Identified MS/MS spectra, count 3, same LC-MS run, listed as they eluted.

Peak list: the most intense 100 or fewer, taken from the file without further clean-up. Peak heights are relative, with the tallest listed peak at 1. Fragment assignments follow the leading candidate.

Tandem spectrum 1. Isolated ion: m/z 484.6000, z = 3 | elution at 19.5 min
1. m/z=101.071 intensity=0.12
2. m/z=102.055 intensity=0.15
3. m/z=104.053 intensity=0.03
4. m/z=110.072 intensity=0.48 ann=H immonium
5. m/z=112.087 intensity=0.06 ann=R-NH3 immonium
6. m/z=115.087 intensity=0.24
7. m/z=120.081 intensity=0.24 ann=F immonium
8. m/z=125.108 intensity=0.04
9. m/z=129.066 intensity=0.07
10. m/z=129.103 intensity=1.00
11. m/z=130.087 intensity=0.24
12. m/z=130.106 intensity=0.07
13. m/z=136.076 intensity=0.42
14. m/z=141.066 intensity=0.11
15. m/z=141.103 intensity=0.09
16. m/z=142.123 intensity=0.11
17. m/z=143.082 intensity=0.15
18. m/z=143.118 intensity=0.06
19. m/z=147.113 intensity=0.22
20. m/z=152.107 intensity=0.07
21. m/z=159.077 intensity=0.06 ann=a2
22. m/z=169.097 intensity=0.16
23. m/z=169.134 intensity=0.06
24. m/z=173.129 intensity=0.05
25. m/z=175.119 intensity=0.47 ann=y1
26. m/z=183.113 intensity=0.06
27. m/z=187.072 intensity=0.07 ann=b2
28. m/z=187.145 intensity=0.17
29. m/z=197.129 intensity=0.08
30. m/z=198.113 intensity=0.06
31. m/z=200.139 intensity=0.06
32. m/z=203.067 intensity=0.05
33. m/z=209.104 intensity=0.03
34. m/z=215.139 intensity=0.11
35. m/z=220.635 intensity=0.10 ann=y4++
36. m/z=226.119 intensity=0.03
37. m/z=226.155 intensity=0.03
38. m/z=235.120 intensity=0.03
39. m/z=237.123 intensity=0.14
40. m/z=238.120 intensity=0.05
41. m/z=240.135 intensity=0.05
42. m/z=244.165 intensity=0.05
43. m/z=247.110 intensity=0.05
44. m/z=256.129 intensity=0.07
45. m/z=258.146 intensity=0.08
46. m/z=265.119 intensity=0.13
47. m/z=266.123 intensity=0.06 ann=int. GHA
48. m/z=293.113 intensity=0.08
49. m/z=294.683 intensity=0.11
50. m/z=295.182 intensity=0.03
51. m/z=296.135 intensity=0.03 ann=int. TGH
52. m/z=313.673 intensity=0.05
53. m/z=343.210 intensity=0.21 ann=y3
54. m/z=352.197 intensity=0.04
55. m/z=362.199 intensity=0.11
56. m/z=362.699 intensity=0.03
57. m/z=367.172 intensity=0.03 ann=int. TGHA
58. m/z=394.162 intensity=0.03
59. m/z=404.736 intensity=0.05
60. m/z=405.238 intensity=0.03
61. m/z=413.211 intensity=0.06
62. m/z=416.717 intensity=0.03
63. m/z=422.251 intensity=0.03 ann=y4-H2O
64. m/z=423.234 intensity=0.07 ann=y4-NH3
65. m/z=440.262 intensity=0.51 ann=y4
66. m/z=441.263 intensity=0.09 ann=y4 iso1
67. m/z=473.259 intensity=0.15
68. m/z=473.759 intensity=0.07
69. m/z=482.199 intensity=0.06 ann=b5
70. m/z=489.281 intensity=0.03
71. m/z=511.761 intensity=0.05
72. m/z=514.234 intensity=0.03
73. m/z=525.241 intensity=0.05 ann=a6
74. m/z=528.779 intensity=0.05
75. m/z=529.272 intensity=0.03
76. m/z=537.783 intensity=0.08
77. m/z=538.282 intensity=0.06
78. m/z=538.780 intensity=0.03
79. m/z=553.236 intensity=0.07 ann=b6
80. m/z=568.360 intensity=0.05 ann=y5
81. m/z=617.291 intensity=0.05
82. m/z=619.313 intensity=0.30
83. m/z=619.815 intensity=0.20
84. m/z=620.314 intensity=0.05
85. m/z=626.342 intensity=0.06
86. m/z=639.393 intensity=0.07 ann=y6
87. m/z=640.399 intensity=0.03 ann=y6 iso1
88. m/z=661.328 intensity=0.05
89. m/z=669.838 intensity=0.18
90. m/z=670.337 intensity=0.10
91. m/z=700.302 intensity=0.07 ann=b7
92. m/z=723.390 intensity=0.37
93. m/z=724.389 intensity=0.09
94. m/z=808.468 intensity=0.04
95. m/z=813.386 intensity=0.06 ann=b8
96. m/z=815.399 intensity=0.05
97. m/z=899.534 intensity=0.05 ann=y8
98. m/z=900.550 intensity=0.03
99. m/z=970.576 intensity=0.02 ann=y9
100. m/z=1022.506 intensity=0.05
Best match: ADTGHAFLAKPPAR
Match probability: 99%
Chemical formula: C65H102N20O18

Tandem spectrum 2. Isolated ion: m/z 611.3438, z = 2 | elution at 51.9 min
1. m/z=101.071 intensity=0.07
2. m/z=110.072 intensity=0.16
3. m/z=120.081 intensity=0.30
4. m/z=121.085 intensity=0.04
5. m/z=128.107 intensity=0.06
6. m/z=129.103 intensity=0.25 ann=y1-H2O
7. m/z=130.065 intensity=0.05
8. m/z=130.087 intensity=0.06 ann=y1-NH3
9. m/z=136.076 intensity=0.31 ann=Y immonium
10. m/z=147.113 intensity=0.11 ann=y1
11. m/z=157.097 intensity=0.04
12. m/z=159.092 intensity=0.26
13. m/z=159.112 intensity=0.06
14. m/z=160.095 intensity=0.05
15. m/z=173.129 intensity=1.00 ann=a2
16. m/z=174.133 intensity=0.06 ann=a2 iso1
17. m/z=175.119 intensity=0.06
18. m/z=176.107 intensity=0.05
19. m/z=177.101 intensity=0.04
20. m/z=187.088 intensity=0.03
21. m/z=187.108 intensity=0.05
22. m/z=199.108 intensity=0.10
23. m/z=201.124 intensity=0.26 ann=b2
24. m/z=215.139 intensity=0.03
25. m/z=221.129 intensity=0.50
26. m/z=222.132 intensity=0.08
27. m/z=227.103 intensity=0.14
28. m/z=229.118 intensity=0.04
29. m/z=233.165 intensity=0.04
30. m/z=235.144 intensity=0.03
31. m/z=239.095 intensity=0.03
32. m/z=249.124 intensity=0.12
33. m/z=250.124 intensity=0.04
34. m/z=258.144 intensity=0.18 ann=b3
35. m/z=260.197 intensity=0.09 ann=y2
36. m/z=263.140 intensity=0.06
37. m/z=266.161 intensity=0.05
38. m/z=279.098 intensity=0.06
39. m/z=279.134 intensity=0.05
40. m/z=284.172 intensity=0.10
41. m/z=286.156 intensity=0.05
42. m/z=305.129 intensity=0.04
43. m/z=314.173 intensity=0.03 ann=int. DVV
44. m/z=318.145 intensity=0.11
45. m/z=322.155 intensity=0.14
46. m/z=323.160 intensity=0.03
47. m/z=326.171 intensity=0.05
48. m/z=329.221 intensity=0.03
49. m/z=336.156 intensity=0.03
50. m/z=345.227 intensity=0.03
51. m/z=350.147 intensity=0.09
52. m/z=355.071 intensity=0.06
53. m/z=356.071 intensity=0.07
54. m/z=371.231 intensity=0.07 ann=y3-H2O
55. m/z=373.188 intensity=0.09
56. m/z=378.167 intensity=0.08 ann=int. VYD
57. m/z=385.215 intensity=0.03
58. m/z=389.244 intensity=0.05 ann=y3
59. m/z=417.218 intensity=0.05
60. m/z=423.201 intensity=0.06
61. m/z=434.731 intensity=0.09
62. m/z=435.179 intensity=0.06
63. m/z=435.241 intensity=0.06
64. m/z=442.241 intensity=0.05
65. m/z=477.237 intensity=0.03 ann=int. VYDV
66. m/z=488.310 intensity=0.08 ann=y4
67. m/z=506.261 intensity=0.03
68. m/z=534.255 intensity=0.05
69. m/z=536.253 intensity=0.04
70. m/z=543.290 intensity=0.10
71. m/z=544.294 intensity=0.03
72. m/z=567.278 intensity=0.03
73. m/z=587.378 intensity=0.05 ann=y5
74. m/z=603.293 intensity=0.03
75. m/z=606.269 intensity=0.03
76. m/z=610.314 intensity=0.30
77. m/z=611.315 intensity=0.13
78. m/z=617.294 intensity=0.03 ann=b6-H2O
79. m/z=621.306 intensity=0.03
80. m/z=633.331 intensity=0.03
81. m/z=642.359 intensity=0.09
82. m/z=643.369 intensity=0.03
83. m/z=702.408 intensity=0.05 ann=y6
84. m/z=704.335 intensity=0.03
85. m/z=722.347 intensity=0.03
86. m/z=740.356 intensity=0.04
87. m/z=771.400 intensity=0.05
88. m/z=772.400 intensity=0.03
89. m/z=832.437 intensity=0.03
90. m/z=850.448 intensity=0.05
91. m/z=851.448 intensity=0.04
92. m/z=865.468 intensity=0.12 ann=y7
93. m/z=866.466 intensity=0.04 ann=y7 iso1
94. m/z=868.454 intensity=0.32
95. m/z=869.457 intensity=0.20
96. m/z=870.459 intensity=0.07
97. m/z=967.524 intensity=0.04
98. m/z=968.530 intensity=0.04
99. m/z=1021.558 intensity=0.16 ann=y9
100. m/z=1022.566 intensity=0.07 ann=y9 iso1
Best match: SIGVYDVVELK
Match probability: 99%
Chemical formula: C56H92N12O18

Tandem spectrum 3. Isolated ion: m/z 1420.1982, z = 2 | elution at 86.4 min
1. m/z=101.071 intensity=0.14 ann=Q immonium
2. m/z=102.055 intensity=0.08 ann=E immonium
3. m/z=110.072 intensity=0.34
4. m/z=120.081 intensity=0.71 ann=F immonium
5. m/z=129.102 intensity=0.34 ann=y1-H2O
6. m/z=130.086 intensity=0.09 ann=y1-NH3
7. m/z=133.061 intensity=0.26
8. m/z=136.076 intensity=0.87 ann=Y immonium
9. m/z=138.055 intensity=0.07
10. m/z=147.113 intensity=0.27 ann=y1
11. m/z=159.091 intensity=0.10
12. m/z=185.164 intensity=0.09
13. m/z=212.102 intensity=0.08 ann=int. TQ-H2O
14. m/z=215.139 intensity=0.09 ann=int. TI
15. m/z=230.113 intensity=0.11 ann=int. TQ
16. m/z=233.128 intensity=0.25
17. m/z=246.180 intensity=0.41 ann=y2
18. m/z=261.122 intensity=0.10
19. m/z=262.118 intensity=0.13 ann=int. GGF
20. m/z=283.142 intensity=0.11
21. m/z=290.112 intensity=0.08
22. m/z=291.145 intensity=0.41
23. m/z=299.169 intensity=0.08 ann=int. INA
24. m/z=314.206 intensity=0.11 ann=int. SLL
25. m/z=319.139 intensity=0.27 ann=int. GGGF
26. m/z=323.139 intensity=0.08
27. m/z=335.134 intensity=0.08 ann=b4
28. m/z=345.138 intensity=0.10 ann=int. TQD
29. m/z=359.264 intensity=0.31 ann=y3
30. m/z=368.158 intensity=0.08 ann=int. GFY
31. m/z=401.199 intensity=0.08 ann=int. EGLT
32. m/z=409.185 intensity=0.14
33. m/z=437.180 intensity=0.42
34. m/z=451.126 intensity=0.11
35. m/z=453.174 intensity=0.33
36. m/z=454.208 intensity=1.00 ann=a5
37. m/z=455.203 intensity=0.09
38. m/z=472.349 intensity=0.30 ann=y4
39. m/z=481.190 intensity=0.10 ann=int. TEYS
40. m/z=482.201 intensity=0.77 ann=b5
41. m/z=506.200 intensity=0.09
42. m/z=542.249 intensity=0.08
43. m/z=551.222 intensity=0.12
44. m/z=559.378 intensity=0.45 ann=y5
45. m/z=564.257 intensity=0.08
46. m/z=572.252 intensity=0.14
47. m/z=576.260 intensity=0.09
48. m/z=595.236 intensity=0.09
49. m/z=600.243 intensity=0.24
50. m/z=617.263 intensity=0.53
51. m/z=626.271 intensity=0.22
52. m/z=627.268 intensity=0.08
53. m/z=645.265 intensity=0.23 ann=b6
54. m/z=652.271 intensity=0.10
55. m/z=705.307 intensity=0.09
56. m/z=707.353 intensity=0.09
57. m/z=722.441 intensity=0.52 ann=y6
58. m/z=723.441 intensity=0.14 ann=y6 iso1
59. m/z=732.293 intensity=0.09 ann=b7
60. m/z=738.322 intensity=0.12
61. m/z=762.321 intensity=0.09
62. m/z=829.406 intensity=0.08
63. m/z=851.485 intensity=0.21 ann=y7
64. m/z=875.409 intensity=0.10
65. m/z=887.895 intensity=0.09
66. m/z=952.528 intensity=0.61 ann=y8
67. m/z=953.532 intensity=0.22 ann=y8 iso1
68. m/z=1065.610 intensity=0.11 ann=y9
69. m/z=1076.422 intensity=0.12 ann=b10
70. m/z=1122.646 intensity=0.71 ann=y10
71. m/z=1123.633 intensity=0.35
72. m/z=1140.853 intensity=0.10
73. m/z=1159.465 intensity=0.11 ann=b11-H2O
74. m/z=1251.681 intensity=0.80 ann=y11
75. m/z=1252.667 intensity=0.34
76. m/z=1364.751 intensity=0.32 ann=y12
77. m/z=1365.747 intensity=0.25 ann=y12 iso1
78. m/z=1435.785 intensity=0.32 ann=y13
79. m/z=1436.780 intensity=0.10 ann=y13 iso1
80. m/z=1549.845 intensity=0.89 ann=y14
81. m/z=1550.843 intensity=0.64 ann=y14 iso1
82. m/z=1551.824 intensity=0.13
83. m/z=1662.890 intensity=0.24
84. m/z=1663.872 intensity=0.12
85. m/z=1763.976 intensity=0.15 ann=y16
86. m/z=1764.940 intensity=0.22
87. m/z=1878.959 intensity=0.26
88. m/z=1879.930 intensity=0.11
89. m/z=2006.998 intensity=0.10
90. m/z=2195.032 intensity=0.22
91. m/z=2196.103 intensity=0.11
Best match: YGGGFYSTQDTINAIEGLTEYSLLVK
Match probability: 90%
Chemical formula: C129H195N29O43

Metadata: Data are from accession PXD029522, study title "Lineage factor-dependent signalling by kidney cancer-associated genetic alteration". Sample origin: Homo sapiens. Conditions of this sample: material: cells; health: clear cell renal cell carcinoma; treatment: anti-PAX8 pull-down. Enzyme: trypsin. The instrument was Q Exactive, and the fragmentation method was HCD.